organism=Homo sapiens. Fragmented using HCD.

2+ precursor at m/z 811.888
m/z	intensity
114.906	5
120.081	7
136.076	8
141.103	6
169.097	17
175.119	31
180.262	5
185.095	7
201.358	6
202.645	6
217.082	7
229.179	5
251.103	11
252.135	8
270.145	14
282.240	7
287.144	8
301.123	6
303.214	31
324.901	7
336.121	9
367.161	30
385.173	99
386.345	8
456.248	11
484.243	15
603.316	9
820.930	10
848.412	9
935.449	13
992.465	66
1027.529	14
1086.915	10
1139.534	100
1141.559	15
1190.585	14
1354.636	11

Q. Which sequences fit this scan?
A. PATDVFGSTEEGEKR
ID confidence: secure, 99%

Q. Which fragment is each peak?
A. y10 = 1139.534; b4 = 385.173; y9 = 992.465; y2 = 303.214; y1 = 175.119; b4-H2O = 367.161; b2 = 169.097; b5 = 484.243; b3 = 270.145; y8 = 935.449; a5 = 456.248; y7 = 848.412; b3-H2O = 252.135; int(TD) = 217.082; imm. F = 120.081; a2 = 141.103

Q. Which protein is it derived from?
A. 26S proteasome non-ATPase regulatory subunit 12 (PSMD12, O00232), residues 336 to 350.

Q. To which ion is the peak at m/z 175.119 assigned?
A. Peak m/z 175.119 -> y1: the last residue (R), charge 1+.

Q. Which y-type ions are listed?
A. y1, y2, y7, y8, y9 and y10.